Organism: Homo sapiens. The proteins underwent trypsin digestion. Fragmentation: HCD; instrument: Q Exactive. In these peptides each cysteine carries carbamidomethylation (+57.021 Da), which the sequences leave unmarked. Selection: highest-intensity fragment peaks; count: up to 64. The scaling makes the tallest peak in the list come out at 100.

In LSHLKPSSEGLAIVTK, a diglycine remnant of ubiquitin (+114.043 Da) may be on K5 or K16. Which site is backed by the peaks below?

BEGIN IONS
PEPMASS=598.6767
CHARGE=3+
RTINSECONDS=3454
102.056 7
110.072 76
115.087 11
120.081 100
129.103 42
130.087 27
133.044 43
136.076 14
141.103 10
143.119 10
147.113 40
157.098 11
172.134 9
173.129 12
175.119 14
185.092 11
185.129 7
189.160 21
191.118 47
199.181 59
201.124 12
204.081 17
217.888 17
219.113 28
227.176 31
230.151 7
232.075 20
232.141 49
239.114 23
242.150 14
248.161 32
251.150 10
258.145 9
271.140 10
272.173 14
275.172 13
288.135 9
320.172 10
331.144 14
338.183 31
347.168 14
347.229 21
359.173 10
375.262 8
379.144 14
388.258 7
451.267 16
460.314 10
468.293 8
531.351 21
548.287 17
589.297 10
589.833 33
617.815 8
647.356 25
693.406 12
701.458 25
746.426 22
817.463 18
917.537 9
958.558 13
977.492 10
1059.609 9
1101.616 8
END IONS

LSHLK[GG]PSSEGLAIVTK, with K5 as the site. Compatible with y1 at 147.113, y2 at 248.161 and y7 at 701.458: K5. Not compatible: K16.

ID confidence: 0.99
Peak labels:
110.072,imm. H
129.103,y1-H2O
147.113,y1
248.161,y2
338.183,b3
130.087,y1-NH3
701.458,y7
531.351,y5
347.229,y3
451.267,b4
242.150,int GLA
693.406,b5
201.124,b2
173.129,a2
320.172,b3-H2O
460.314,y4
917.537,y9
1101.616,y11
102.056,imm. E
230.151,y2-H2O
Apparently also in the isolation window: FACAVVCIQK, charge 2, m/z 598.30; its peaks: b2 219.113, y2 275.172, b3 379.144, y3 388.258, y4 548.287, y5 647.356, y6 746.426, y7 817.463, y8 977.492